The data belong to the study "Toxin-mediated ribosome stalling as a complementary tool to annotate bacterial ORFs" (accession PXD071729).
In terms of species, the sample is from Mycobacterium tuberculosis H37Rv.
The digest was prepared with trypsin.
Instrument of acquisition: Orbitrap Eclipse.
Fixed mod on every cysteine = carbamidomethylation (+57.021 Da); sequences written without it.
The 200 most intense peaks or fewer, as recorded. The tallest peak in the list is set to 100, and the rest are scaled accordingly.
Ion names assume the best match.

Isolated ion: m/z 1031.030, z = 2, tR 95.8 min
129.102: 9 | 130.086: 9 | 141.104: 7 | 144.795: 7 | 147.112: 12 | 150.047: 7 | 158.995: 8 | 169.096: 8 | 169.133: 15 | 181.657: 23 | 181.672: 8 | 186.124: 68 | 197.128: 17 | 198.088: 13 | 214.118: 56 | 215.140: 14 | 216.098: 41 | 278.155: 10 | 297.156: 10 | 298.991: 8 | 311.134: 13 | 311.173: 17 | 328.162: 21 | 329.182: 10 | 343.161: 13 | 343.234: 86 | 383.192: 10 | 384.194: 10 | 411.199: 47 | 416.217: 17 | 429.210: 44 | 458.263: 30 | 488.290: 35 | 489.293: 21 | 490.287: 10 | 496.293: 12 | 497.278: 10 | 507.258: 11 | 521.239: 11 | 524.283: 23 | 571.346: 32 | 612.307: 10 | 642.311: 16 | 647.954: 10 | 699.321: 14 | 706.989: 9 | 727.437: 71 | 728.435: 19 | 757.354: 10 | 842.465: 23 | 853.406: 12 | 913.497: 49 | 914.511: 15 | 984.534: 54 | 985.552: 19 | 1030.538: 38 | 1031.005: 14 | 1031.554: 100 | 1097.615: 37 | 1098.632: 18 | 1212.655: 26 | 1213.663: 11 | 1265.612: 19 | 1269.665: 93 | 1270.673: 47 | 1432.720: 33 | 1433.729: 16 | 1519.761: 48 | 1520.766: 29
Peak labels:
147.11 y1 +K
343.23 y3 +PV
458.26 y4 +D
571.35 y5 +I
727.44 y7 +GV
842.47 y8 +D
913.50 y9 +A
984.53 y10 +A
1097.62 y11 +L
1212.66 y12 +D
1269.67 y13 +G
1432.72 y14 +Y
1519.76 y15 +S
214.12 b2 +NV
328.16 b3 +N
429.21 b4 +T
129.10 y1-H2O
130.09 y1-NH3
311.13 b3-NH3
411.20 b4-H2O
524.28 b5-H2O
612.31 b6-NH3
186.12 a2
169.13 internal PV-CO
197.13 internal PV
198.09 internal NT-H2O
215.14 internal TL
216.10 internal NT
311.17 internal NTL-H2O
329.18 internal NTL
343.16 internal ADGV
416.22 internal NTLS
728.44 y7 isotope
1213.66 y12 isotope
1270.67 y13 isotope
1433.73 y14 isotope
1520.77 y15 isotope
Suggested sequence: NVNTLSYGDLAADGVIDPVK (very strong, 99%)
Mods: none; Chemical formula: C90H145N23O32; Monoisotopic mass: 2060.0426 Da; Share of listed intensity explained: 69%; Backbone bonds with an ion: 16 of 19; From protein: Chaperonin GroEL 1 (groEL1, P9WPE9); Location: 479-498; Taxon: Mycobacterium tuberculosis; Specificity: one end was not made by the enzyme; Residues whose order the peaks leave open: N1-V2, G14-V15, P18-V19